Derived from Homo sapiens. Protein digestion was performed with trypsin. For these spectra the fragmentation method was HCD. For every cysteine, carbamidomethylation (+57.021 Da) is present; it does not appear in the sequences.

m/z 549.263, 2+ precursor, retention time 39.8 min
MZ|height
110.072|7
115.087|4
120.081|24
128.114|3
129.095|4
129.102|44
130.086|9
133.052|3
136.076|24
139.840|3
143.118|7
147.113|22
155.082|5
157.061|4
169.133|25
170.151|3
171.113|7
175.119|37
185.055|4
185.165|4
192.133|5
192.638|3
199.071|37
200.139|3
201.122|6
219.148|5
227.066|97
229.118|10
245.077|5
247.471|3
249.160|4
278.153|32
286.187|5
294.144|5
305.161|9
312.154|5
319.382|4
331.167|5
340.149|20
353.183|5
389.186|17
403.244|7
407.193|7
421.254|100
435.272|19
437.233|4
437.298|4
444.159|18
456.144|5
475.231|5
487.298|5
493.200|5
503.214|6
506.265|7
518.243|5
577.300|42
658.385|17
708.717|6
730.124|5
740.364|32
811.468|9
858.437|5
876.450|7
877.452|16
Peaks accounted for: y1 +K 147.113, y2 +M 278.153, y3 +E 407.193, y4 +V 506.265, y5 +A 577.300, y6 +Y 740.364, b2 +(+42.01)-SD 245.077, y1-H2O 129.102, y1-NH3 130.086, y3-H2O 389.186, b2-H2O 227.066, b3-H2O 340.149, b4-H2O 503.214, imm Y 136.076
Call: (+42.01)-SDLYAVEMK
Reliability: 99%
Mods: acetylation on the N-terminus; Monoisotopic mass: 1096.5111 Da; Explained intensity: 42%; Protein's organism: Homo sapiens; Neutral mass: 1096.511 Da; Residues whose order the peaks leave open: S1-D2